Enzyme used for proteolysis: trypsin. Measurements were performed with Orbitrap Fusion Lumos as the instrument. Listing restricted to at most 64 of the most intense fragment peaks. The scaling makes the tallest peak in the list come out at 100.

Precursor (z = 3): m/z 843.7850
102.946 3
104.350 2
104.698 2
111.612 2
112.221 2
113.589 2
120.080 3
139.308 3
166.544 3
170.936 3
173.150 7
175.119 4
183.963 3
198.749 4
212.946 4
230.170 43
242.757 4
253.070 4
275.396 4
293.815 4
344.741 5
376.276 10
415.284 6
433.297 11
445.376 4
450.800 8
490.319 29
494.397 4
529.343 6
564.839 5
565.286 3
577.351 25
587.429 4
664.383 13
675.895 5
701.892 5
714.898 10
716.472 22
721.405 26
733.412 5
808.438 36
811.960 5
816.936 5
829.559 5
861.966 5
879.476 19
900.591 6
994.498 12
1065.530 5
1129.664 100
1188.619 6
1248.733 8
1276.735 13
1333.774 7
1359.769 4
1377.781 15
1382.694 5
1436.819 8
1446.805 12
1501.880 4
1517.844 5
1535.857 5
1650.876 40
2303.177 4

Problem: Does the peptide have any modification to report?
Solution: Yes, the peptide bears a TMT 6/10/11-plex tag on the N-terminus, a TMT 6/10/11-plex tag on K1 and a TMT 6/10/11-plex tag on K20.

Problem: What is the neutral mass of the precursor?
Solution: 2528.333 Da, obtained as 3 × (m/z − 1.00728).

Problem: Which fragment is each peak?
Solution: y1 at 376.276, y2 at 433.297, y3 at 490.319, y4 at 577.351, y5 at 664.383, y6 at 721.405, y7 at 808.438, y8 at 879.476, y9 at 994.498, y10 at 1065.530, b1 at 587.429, b2 at 716.472, b3 at 829.559, b3^2 at 415.284, b4 at 900.591, b4^2 at 450.800, b7 at 1129.664, b8 at 1276.735, b9 at 1377.781, b11 at 1535.857, b12 at 1650.876, b9-H2O at 1359.769, b10-H2O at 1446.805, b11-H2O at 1517.844, b12-H2O^2 at 816.936, a8 at 1248.733, immonium F at 120.080, whole tag at 230.170

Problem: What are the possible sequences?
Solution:
1) (tmt)-K(tmt)ELAGGDFTSADASGSSGGK(tmt) (99%)

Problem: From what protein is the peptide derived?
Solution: Neurabin-1 (PPP1R9A, A0A8C0NJZ4), residues 362 to 381.